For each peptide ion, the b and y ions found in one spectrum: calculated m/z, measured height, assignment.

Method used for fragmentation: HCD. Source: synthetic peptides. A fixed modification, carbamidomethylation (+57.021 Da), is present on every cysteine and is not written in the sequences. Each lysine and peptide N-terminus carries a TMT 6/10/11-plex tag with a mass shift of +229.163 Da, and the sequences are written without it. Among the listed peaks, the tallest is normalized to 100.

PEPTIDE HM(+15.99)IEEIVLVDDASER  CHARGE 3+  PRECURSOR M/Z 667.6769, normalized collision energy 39
	[175.119,24%] <y1>
	[184.118,1%] <b1(2+)>
	[257.636,25%] <b2(2+)>
	[304.162,2%] <y2>
	[314.178,18%] <b3(2+)>
	[367.229,20%] <b1>
	[378.699,46%] <b4(2+)>
	[391.194,5%] <y3>
	[443.221,100%] <b5(2+)>
	[462.231,40%] <y4>
	[499.763,15%] <b6(2+)>
	[514.265,19%] <b2>
	[549.297,1%] <b7(2+)>
	[577.258,27%] <y5>
	[627.349,9%] <b3>
	[692.285,28%] <y6>
	[756.391,8%] <b4>
	[791.353,29%] <y7>
	[885.434,28%] <b5>
	[904.437,25%] <y8>
	[998.518,8%] <b6>
	[1003.505,10%] <y9>
	[1097.586,2%] <b7>
	[1116.589,2%] <y10>
	[1245.632,1%] <y11>

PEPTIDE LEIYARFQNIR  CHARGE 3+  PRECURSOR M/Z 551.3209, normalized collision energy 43
	[175.119,82%] <y1>
	[288.203,10%] <y2>
	[343.254,31%] <b1>
	[402.246,11%] <y3>
	[417.241,2%] <y6(2+)>
	[452.759,4%] <y7(2+)>
	[472.297,100%] <b2>
	[488.295,12%] <b6(2+)>
	[530.305,16%] <y4>
	[534.291,5%] <y8(2+)>
	[561.829,3%] <b7(2+)>
	[585.381,55%] <b3>
	[590.833,20%] <y9(2+)>
	[625.858,19%] <b8(2+)>
	[655.354,9%] <y10(2+)>
	[677.373,32%] <y5>
	[682.880,32%] <b9(2+)>
	[748.444,48%] <b4>
	[819.481,7%] <b5>

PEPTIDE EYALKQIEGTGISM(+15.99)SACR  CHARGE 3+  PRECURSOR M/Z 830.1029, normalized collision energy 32
	[175.119,40%] <y1>
	[359.213,40%] <b1>
	[532.331,40%] <b5(2+)>
	[596.361,80%] <b6(2+)>
	[652.903,80%] <b7(2+)>
	[717.424,100%] <b8(2+)>
	[745.935,20%] <b9(2+)>
	[796.458,20%] <b10(2+)>
	[824.969,20%] <b11(2+)>
	[881.511,40%] <b12(2+)>

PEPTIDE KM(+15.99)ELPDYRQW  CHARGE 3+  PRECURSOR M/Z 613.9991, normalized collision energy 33
	[205.097,6%] <y1>
	[294.218,9%] <b1(2+)>
	[333.156,3%] <y2>
	[367.735,3%] <b2(2+)>
	[432.257,25%] <b3(2+)>
	[432.704,3%] <y6(2+)>
	[488.799,22%] <b4(2+)>
	[587.428,2%] <b1>
	[594.839,94%] <b6(2+)>
	[652.320,100%] <y4>
	[676.370,3%] <b7(2+)>
	[864.400,12%] <y6>
	[977.484,5%] <y7>

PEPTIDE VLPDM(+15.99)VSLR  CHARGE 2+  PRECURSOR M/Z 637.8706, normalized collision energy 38
	[175.119,59%] <y1>
	[288.203,8%] <y2>
	[329.239,100%] <b1>
	[375.235,6%] <y3>
	[417.213,1%] <y7(2+)>
	[442.323,91%] <b2>
	[474.303,9%] <y4>
	[539.375,2%] <b3>
	[621.339,16%] <y5>
	[654.402,80%] <b4>
	[801.438,9%] <b5>
	[833.419,7%] <y7>
	[900.506,3%] <b6>
	[946.503,5%] <y8>
	[987.538,2%] <b7>
	[1100.622,2%] <b8>

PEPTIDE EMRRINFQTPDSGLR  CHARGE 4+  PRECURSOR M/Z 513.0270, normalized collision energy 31
	[175.119,30%] <y1>
	[216.632,1%] <y4(2+)>
	[268.157,5%] <b4(3+)>
	[288.203,2%] <y2>
	[322.672,68%] <y6(2+)>
	[323.681,4%] <b3(2+)>
	[343.866,10%] <b6(3+)>
	[345.224,9%] <y3>
	[359.213,48%] <b1>
	[373.196,5%] <y7(2+)>
	[392.888,7%] <b7(3+)>
	[401.731,5%] <b4(2+)>
	[432.257,100%] <y4>
	[435.575,87%] <b8(3+)>
	[469.257,69%] <b9(3+)>
	[490.253,2%] <b2>
	[501.608,5%] <b10(3+)>
	[515.295,5%] <b6(2+)>
	[539.951,74%] <b11(3+)>
	[547.283,36%] <y5>
	[564.298,67%] <y14(3+)>
	[568.961,5%] <b12(3+)>
	[587.968,11%] <b13(3+)>
	[588.829,16%] <b7(2+)>
	[625.663,3%] <b14(3+)>
	[644.336,89%] <y6>
	[652.858,16%] <b8(2+)>
	[702.373,2%] <y12(2+)>
	[703.382,8%] <b9(2+)>
	[745.384,10%] <y7>
	[809.422,3%] <b11(2+)>
	[881.449,8%] <b13(2+)>

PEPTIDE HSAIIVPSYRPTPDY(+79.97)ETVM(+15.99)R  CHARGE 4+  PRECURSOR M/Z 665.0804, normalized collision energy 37
	[175.119,10%] <y1>
	[227.634,6%] <b2(2+)>
	[263.153,22%] <b3(2+)>
	[319.695,31%] <b4(2+)>
	[322.154,2%] <y2>
	[367.229,8%] <b1>
	[376.237,9%] <b5(2+)>
	[421.223,1%] <y3>
	[454.261,12%] <b2>
	[522.270,3%] <y4>
	[525.298,68%] <b3>
	[553.715,4%] <y8(2+)>
	[603.262,4%] <y14(3+)>
	[638.382,100%] <b4>
	[751.466,37%] <b5>
	[812.347,4%] <y12(2+)>
	[850.535,5%] <b6>
	[855.863,12%] <y13(2+)>
	[894.343,3%] <y6>
	[904.390,26%] <y14(2+)>
	[953.924,4%] <y15(2+)>
	[1010.466,2%] <y16(2+)>
	[1106.422,1%] <y8>
	[1304.523,2%] <y10>

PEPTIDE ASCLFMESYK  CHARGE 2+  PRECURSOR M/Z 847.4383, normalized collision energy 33
	[301.207,90%] <b1>
	[376.276,100%] <y1>
	[388.239,47%] <b2>
	[539.339,50%] <y2>
	[548.270,80%] <b3>
	[626.371,98%] <y3>
	[661.354,75%] <b4>
	[755.414,53%] <y4>
	[808.422,83%] <b5>
	[886.454,62%] <y5>
	[939.463,41%] <b6>
	[1033.523,52%] <y6>
	[1068.506,54%] <b7>
	[1146.607,18%] <y7>
	[1155.538,26%] <b8>
	[1306.637,13%] <y8>
	[1318.601,9%] <b9>
	[1393.669,26%] <y9>

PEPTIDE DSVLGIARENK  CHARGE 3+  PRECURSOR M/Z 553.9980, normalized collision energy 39
	[345.197,57%] <b1>
	[376.276,41%] <y1>
	[388.235,6%] <y4(2+)>
	[423.753,6%] <y5(2+)>
	[432.229,35%] <b2>
	[480.295,4%] <y6(2+)>
	[490.319,45%] <y2>
	[508.806,15%] <y7(2+)>
	[521.316,22%] <b8(2+)>
	[531.298,69%] <b3>
	[565.348,18%] <y8(2+)>
	[585.838,8%] <b9(2+)>
	[614.882,11%] <y9(2+)>
	[619.361,49%] <y3>
	[642.859,11%] <b10(2+)>
	[644.382,30%] <b4>
	[658.398,76%] <y10(2+)>
	[701.403,100%] <b5>
	[814.487,19%] <b6>
	[846.500,3%] <y5>
	[885.524,8%] <b7>
	[1016.605,4%] <y7>

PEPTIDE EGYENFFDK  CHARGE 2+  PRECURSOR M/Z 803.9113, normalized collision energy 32
	[359.213,32%] <b1>
	[376.276,100%] <y1>
	[416.234,12%] <b2>
	[491.303,16%] <y2>
	[579.298,18%] <b3>
	[638.371,20%] <y3>
	[708.340,24%] <b4>
	[785.440,14%] <y4>
	[822.383,21%] <b5>
	[899.482,21%] <y5>
	[969.452,17%] <b6>
	[1028.525,13%] <y6>
	[1116.520,12%] <b7>
	[1191.588,6%] <y7>
	[1231.547,62%] <b8>
	[1248.610,25%] <y8>

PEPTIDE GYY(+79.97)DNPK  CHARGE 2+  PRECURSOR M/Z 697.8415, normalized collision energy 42
	[287.192,40%] <b1>
	[376.276,57%] <y1>
	[450.255,33%] <b2>
	[473.328,100%] <y2>
	[587.371,39%] <y3>
	[693.285,10%] <b3>
	[702.398,8%] <y4>
	[808.312,51%] <b4>
	[922.355,35%] <b5>

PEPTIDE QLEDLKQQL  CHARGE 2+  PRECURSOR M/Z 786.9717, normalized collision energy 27
	[260.160,2%] <y2>
	[358.229,52%] <b1>
	[388.219,5%] <y3>
	[471.313,23%] <b2>
	[593.366,29%] <b6(2+)>
	[600.355,23%] <b3>
	[657.395,58%] <b7(2+)>
	[715.382,86%] <b4>
	[721.424,100%] <b8(2+)>
	[745.477,14%] <y4>
	[828.466,12%] <b5>
	[858.561,66%] <y5>
	[973.588,14%] <y6>
	[1102.631,13%] <y7>
	[1185.724,3%] <b6>
	[1215.715,17%] <y8>

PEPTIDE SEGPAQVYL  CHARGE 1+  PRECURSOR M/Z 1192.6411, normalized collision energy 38
	[295.165,4%] <y2>
	[317.202,47%] <b1>
	[394.234,24%] <y3>
	[446.245,86%] <b2>
	[503.266,64%] <b3>
	[600.319,19%] <b4>
	[671.356,59%] <b5>
	[799.415,100%] <b6>
	[898.483,19%] <b7>
	[1061.547,5%] <b8>